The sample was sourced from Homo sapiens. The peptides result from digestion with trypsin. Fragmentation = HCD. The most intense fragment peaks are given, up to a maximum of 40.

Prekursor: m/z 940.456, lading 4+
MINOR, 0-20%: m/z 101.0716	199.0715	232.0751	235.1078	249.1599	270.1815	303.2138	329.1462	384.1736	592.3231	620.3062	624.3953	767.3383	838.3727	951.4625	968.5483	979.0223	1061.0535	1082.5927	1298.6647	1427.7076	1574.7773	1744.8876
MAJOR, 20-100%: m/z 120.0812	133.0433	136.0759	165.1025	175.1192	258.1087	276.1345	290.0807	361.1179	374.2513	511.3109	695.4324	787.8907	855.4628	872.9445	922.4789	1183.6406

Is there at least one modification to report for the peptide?
Yes. Modification list: oxidation on M7, carbamidomethylation on C13 and carbamidomethylation on C27.

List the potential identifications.
FQSSAVM[Oxidation]ALQEAC[Carbamidomethyl]EAYLVGLFEDTNLC[Carbamidomethyl]AIHAKR (99%)

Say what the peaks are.
101.0716: imm Q, 120.0812: imm F, 133.0433: imm C(cam), 136.0759: imm Y, 175.1192: y1, 232.0751: int. AC[Carbamidomethyl], 235.1078: int. AY, 258.1087: int. QE, 270.1815: int. LVG, 276.1345: b2, 290.0807: int. C[Carbamidomethyl]E, 303.2138: y2, 329.1462: int. QEA, 361.1179: int. EAC[Carbamidomethyl], 374.2513: y3, 511.3109: y4, 592.3231: y10²⁺, 620.3062: b6, 624.3953: y5, 695.4324: y6, 767.3383: b7, 787.8907: y13²⁺, 838.3727: b8, 855.4628: y7, 872.9445: y15²⁺, 922.4789: y16²⁺, 951.4625: b9, 968.5483: y8, 979.0223: y17²⁺, 1082.5927: y9, 1183.6406: y10, 1298.6647: y11, 1427.7076: y12, 1574.7773: y13, 1744.8876: y15

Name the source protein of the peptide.
Histone H3.1 (H3C1, P68431), residues 85 to 117.